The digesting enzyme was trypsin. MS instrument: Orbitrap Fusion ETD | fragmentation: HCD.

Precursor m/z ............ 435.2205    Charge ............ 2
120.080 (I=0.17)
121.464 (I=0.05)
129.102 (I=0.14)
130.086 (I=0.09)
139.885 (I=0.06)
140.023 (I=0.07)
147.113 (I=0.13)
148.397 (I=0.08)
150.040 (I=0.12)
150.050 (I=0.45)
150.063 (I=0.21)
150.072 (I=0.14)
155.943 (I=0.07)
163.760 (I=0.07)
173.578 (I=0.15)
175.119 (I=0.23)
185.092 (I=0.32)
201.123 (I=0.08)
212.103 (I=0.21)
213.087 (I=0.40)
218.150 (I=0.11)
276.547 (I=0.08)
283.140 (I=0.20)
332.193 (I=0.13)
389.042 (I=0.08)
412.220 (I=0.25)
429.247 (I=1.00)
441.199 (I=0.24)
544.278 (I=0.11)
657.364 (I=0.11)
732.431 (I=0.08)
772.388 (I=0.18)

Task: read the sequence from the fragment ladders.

In neutral form, the 2+ precursor at m/z 435.2205 has a mass of 868.426 Da.

y-ion series, C-terminus onward, starting at 19.018 (water plus a proton):
y1 147.113: +128.095 = K
y2 218.150: +71.037 = A
y3 332.193: +114.043 = N
y4 429.247: +97.054 = P
y5 544.278: +115.031 = D
y6 657.364: +113.086 = L/I
y7 772.388: +115.024 = D
How far from the last y ion to MH+? 97.05 = P

b-ion ladder, read starting at the N-terminus, from a single proton (1.007):
b2 213.087: +212.080 = a gap, perhaps D + P
b4 441.199: +228.112 = a gap, perhaps D + L/I, or E + V, or M + P

Match = PDIDPNAK, mass (calc.) = 868.429 Da. Caveat: nothing in these steps tells L from I.

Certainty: near certain, 99%
Fragment matches:
  129.10 y1-H2O
  130.09 y1-NH3
  147.11 y1
  185.09 a2
  201.12 y2-NH3
  212.10 int(PN)
  213.09 b2
  218.15 y2
  283.14 int(PNA)
  332.19 y3
  412.22 y4-NH3
  429.25 y4
  441.20 b4
  544.28 y5
  657.36 y6
  772.39 y7